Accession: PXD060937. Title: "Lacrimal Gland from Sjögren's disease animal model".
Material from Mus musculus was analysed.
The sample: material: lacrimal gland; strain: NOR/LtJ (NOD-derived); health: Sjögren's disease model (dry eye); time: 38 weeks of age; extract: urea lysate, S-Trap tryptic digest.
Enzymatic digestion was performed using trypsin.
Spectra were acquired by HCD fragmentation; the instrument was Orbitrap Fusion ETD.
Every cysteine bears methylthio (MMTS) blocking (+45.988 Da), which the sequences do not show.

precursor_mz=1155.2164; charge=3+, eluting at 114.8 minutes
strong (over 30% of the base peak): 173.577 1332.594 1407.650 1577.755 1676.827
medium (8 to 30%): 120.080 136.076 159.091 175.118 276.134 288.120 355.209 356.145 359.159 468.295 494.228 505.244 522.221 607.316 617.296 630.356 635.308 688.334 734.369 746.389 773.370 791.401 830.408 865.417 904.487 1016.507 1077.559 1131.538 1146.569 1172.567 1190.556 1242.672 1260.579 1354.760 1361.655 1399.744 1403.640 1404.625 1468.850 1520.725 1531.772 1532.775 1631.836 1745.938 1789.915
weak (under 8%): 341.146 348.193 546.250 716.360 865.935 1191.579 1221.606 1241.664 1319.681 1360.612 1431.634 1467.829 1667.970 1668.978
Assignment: IFVGNVDGADTTPEELAALFAPYGTVMSCAVMK [possible]
Measured neutral mass: 3462.627 Da
Identified fragments:
1332.594 y12+
120.080 imm F
1190.556 b12+
136.076 imm Y
1403.640 y13+
630.356 b6+
1172.567 b12-H2O+